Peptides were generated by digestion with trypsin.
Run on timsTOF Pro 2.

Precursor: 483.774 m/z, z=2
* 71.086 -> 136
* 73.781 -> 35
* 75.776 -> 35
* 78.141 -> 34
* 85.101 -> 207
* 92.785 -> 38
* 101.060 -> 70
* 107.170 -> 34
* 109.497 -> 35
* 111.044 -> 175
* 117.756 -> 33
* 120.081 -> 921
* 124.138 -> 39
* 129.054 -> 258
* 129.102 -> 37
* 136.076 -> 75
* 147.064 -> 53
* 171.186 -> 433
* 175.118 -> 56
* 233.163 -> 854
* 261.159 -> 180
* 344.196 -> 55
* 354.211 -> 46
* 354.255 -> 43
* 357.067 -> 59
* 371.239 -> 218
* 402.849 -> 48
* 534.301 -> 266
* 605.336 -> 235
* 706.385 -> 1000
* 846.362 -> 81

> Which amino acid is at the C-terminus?
Arginine (R)

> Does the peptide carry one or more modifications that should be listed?
No, there is none to report.

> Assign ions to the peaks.
120.081 -> immonium F, 136.076 -> immonium Y, 175.118 -> y1+, 233.163 -> a2+, 261.159 -> b2+, 344.196 -> b3-H2O+, 354.211 -> y3-NH3+, 371.239 -> y3+, 534.301 -> y4+, 605.336 -> y5+, 706.385 -> y6+

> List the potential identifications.
FLTAYPVR 0.98

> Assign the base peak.
mz=706.385; ion=y6+; description=the last 6 residues (TAYPVR), charge 1+

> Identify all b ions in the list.
b2.